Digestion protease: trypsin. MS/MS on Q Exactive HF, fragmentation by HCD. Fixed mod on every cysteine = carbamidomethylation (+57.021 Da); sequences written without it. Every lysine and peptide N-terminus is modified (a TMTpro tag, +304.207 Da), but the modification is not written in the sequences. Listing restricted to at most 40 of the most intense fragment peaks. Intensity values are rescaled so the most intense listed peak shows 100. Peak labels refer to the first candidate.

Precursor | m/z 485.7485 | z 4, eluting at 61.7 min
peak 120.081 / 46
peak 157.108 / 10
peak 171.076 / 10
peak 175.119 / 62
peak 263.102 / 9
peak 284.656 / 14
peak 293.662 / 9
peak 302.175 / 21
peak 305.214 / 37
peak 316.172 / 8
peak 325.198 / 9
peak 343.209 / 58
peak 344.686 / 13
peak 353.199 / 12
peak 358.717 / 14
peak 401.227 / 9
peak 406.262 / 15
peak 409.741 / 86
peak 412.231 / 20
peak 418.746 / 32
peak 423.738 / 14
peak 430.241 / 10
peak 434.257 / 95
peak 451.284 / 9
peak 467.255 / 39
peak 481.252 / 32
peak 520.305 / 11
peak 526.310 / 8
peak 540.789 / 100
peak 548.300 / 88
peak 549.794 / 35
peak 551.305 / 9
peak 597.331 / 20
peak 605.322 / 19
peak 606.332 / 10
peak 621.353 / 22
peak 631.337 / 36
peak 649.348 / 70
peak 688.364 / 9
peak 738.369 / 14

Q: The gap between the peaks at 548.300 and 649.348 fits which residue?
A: The spacing of 101.048 matches threonine (T), whose residue mass is 101.048.

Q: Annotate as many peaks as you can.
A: 120.081 is F immonium, 157.108 is y(1)-H2O, 175.119 is y(1), 263.102 is FD internal, 305.214 is whole tag, 325.198 is y(3)-H2O, 343.209 is y(3), 353.199 is y(6)-H3PO4++, 406.262 is a(1), 409.741 is y(7)-H3PO4++, 412.231 is y(4)-H3PO4, 434.257 is b(1), 467.255 is y(8)-H3PO4++, 520.305 is a(2), 540.789 is y(9)-H3PO4++, 548.300 is b(2), 597.331 is y(10)-H3PO4++, 621.353 is a(3), 631.337 is b(3)-H2O, 649.348 is b(3)

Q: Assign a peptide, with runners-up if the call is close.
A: ENTLFDIHRS[Phospho]PAR (0.99)

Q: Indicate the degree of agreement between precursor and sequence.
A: m/z calculated: 485.7482. Resulting error: +0.6 ppm.

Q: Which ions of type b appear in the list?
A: b1, b2 and b3.

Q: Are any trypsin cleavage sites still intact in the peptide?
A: Number missed: 1, directly after R9.